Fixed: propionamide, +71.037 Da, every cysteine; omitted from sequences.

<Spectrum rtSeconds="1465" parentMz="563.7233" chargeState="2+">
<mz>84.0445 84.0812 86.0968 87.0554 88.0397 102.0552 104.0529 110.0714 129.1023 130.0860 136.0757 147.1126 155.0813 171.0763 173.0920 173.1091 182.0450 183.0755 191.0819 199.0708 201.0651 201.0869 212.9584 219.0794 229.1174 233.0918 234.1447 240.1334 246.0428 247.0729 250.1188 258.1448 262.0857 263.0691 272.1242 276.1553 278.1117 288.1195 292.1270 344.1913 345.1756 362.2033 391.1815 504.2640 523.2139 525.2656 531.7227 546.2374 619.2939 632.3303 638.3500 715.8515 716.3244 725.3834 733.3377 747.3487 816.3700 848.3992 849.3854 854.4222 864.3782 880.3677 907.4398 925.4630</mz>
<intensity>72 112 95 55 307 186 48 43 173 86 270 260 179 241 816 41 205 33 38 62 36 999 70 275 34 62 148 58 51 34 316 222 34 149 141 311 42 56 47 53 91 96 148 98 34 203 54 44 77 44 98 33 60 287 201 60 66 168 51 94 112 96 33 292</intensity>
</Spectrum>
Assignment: DM[+15.9949]MNDIDEK
How sure: firm
Formula: C43H71N11O20S2; Backbone bonds with an ion: 7 of 8; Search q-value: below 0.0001
Identified fragments:
84.0445 imm. E-H2O
84.0812 imm. K-NH3
86.0968 imm. L/I
87.0554 imm. N
88.0397 a1
102.0552 imm. E
104.0529 imm. M
129.1023 y1-H2O
130.0860 y1-NH3
147.1126 y1
199.0708 b2-CH4SO
258.1448 y2-H2O
263.0691 b2
276.1553 y2
391.1815 y3
504.2640 y4
531.7227 precursor-CH4SO²⁺
619.2939 y5
733.3377 y6
864.3782 y7
Probably mixed in: AEAESLYQSK, charge 2, m/z 563.27; its peaks: b2 201.0869, y2 234.1447, b3 272.1242, y3 362.2033, y4 525.2656, y5 638.3500, y6 725.3834, y7 854.4222, y8 925.4630

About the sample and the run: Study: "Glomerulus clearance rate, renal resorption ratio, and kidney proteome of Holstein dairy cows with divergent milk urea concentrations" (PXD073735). The sample under study is from Bos taurus. Sample conditions: strain: German Holstein; material: kidney cortex and medulla; medium: total mixed ration, 15% crude protein. Protease: trypsin. Acquisition was done on Q Exactive HF.